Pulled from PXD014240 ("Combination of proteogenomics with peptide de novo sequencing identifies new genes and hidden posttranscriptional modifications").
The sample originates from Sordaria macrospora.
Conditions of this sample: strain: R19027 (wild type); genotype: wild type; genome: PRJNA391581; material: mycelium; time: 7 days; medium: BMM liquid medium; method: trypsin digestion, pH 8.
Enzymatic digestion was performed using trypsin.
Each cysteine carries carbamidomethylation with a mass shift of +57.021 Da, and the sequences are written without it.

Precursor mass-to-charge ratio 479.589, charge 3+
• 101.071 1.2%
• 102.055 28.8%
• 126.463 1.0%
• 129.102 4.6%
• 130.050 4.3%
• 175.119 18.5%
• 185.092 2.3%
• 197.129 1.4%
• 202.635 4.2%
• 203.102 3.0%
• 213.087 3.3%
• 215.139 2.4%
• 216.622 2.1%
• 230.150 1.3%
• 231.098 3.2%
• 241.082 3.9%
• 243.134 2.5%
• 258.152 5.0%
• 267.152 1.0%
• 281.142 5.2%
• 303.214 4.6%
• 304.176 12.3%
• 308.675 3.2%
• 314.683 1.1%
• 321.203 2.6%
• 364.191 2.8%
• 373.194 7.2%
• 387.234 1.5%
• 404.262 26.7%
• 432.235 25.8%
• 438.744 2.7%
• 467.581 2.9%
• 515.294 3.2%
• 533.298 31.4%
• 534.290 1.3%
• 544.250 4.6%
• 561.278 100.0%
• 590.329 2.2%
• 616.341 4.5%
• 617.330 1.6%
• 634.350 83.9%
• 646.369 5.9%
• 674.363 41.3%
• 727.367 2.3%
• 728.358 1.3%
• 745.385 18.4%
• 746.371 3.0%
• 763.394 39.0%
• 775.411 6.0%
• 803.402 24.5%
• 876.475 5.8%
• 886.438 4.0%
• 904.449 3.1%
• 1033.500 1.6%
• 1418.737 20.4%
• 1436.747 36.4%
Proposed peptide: RFQELETETKR
P(correct): 99%
Elemental formula: C61H101N19O21; Calculated mass: 1435.7419 Da; Cleavages seen: 9 of 10; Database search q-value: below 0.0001; Protein: RVS167 protein (SMACR_07517, A0A8S8ZZY2); Protein positions: 38-48; Taxon: Sordaria macrospora; Precursor neutral mass: 1435.745 Da; Order not fixed by the main ion series: R1-F2
Ion assignments:
m/z 101.071: imm. Q
m/z 102.055: imm. E
m/z 175.119: y1+
m/z 202.635: y3++
m/z 203.102: int ET-CO
m/z 213.087: int ET-H2O
m/z 215.139: int EL-CO
m/z 216.622: b3++
m/z 230.150: int TK
m/z 231.098: int ET
m/z 243.134: int EL
m/z 258.152: y4-H2O++
m/z 281.142: b4++
m/z 303.214: y2+
m/z 304.176: b2+
m/z 308.675: y5-H2O++
m/z 373.194: y6-H2O++
m/z 387.234: y3-NH3+
m/z 404.262: y3+
m/z 432.235: b3+
m/z 438.744: y7++
m/z 515.294: y4-H2O+
m/z 533.298: y4+
m/z 544.250: b4-NH3+
m/z 561.278: b4+
m/z 616.341: y5-H2O+
m/z 617.330: y5-NH3+
m/z 634.350: y5+
m/z 646.369: a5+
m/z 674.363: b5+
m/z 745.385: y6-H2O+
m/z 746.371: y6-NH3+
m/z 763.394: y6+
m/z 775.411: a6+
m/z 803.402: b6+
m/z 876.475: y7+
m/z 886.438: b7-H2O+
m/z 904.449: b7+
m/z 1033.500: b8+
m/z 1436.747: parent+